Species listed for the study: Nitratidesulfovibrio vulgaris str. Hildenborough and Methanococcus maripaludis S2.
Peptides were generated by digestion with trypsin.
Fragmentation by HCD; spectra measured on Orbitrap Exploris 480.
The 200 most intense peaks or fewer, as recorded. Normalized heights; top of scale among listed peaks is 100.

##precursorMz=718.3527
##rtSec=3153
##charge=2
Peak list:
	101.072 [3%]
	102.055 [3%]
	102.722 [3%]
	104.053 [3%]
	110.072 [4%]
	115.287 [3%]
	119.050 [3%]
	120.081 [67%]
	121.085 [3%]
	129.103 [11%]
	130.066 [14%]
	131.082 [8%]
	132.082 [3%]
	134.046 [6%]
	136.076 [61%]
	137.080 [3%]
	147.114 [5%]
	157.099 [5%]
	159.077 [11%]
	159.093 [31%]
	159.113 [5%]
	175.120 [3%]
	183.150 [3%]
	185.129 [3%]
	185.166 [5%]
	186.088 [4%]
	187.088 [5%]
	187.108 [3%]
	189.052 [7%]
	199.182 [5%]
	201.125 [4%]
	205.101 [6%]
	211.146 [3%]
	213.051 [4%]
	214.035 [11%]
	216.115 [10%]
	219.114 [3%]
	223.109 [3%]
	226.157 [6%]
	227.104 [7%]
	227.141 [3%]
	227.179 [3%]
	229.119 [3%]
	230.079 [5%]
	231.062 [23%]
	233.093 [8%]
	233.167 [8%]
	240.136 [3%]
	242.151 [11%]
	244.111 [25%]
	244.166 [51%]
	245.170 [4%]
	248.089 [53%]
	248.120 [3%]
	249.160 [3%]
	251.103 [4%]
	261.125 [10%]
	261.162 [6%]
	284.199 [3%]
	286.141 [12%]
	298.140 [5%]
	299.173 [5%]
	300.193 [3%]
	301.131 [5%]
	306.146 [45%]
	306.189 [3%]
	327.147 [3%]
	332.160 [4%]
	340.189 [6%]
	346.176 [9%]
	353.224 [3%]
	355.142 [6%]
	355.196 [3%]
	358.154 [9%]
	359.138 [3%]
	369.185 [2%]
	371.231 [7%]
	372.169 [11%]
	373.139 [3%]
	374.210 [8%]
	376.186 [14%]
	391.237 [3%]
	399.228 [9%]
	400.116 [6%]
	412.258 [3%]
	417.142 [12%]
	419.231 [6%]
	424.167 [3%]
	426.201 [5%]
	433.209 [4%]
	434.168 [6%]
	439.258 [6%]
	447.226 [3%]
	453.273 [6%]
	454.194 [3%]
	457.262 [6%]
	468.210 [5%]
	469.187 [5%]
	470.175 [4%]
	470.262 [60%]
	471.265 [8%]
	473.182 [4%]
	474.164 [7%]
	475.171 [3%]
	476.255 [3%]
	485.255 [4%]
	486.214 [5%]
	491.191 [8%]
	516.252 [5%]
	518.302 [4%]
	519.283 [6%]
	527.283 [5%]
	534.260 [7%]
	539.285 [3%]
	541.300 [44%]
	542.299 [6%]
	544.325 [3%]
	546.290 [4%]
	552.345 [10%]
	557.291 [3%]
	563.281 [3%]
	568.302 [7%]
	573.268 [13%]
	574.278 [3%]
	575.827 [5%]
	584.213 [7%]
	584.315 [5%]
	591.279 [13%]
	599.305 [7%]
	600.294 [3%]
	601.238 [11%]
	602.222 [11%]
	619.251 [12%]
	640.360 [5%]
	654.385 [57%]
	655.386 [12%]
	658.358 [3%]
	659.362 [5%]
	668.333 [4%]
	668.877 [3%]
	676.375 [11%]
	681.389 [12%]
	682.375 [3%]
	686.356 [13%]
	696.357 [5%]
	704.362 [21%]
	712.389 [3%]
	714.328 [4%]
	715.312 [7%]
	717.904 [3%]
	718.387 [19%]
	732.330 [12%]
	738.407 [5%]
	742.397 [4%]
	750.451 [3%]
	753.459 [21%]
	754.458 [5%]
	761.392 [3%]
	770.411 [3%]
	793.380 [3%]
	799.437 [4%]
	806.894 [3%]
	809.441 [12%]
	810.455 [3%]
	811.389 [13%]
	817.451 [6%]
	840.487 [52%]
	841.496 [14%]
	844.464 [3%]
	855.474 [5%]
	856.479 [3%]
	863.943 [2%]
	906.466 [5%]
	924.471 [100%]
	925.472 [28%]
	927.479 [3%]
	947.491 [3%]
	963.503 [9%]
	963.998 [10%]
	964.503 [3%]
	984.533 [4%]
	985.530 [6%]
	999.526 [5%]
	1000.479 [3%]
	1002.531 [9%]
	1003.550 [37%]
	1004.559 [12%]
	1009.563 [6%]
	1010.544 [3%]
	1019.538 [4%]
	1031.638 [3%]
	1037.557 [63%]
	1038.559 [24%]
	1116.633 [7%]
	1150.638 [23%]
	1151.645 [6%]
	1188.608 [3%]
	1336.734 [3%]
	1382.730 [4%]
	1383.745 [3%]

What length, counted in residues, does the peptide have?
13 amino acid residues.

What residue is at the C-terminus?
D, aspartate.

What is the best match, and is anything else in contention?
SAFLDGLLQGWND
ID confidence: confident
Other contenders: n/a

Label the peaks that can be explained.
101.072 is immonium Q, 120.081 is immonium F, 121.085 is immonium F isotope, 131.082 is a2, 134.046 is y1, 159.077 is b2, 159.093 is immonium W, 230.079 is y2-H2O, 231.062 is y2-NH3, 248.089 is y2, 284.199 is int. GLL, 286.141 is int. LDG, 299.173 is int. LQG, 306.146 is b3, 358.154 is int. GWN, 372.169 is int. QGW, 376.186 is int. FLD, 391.237 is a4, 399.228 is int. LDGL, 412.258 is int. GLLQ, 417.142 is y3-NH3, 419.231 is b4, 433.209 is int. FLDG, 434.168 is y3, 447.226 is int. AFLD, 473.182 is y4-H2O, 474.164 is y4-NH3, 475.171 is y4-NH3 isotope, 485.255 is int. LQGW, 486.214 is int. QGWN, 491.191 is y4, 516.252 is b5-H2O, 534.260 is b5, 563.281 is a6, 573.268 is b6-H2O, 591.279 is b6, 601.238 is y5-H2O, 602.222 is y5-NH3, 619.251 is y5, 686.356 is b7-H2O, 704.362 is b7, 714.328 is y6-H2O, 715.312 is y6-NH3, 732.330 is y6, 799.437 is b8-H2O, 817.451 is b8, 1002.531 is b10, 1188.608 is b11
Probable second peptide in the scan: IPLEVEGADILYSVIAPEPK [z=3] - 147.114 is y1, 211.146 is b2, 244.166 is y2, 453.273 is b4, 470.262 is y4, 541.300 is y5, 552.345 is b5, 654.385 is y6, 681.389 is b6, 738.407 is b7, 753.459 is y7, 809.441 is b8, 840.487 is y8, 924.471 is b9, 1003.550 is y9, 1037.557 is b10, 1116.633 is y10, 1150.638 is b11